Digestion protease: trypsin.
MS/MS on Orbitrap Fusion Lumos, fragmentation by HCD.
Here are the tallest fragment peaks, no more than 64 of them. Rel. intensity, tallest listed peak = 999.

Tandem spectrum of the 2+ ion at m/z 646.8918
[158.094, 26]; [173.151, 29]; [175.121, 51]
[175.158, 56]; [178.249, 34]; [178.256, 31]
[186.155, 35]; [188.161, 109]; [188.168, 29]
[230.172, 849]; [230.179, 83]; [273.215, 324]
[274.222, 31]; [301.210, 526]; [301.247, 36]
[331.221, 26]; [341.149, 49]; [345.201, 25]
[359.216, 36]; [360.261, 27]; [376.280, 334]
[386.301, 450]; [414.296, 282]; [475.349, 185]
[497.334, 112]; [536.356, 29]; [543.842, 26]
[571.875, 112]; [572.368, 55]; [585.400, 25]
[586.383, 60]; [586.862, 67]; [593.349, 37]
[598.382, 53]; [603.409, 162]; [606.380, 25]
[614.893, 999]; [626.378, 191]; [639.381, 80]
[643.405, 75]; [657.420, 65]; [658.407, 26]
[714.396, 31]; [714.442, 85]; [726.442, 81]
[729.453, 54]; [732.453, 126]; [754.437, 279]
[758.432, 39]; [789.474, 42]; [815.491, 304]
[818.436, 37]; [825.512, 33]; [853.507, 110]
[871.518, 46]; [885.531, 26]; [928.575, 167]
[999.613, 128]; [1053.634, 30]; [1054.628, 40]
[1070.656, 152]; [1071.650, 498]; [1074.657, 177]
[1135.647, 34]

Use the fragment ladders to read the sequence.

At charge 2+, a precursor m/z of 646.8918 gives a neutral mass of 1291.769 Da.

The y-ion series, read from the C-terminus, with a start of 19.018 (water plus a proton):
y1 376.280: +357.262 = K(+229.16)
y2 475.349: +99.069 = V
y3 603.409: +128.060 = Q
y4 732.453: +129.044 = E
Going from the last y ion to the whole peptide (MH+): 560.32 = a gap (residues unknown)

b ladder, read from the N-terminal end, beginning with a proton (1.007):
b1 301.210: +300.203 = A with the terminal +229.16
b2 414.296: +113.086 = L/I
b(n) 818.436: +404.140 = a gap (residues unknown)
(MH+ - H2O) less the final b ion: 456.33 = a gap that may be K(+229.16) + V (this step gives no order)

The complement of y 732.453 lies 147.03 from b 414.296: M(+15.99)

We match the spectrum to [+229.1629]-AIM[+15.9949]EQVK[+229.1629], calculated mass 1291.758 Da. Telling L from I takes more than these masses.

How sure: very strong
Identified fragments: 376.280 [y(1)] | 475.349 [y(2)] | 603.409 [y(3)] | 732.453 [y(4)] | 301.210 [b(1)] | 414.296 [b(2)] | 818.436 [b(5)] | 585.400 [y(3)-H2O] | 586.383 [y(3)-NH3] | 714.442 [y(4)-H2O] | 815.491 [y(5)-CH4SO] | 928.575 [y(6)-CH4SO] | 497.334 [b(3)-CH4SO] | 626.378 [b(4)-CH4SO] | 754.437 [b(5)-CH4SO] | 853.507 [b(6)-CH4SO] | 273.215 [a(1)] | 386.301 [a(2)] | 614.893 [parent-CH4SO++] | 230.172 [intact tag]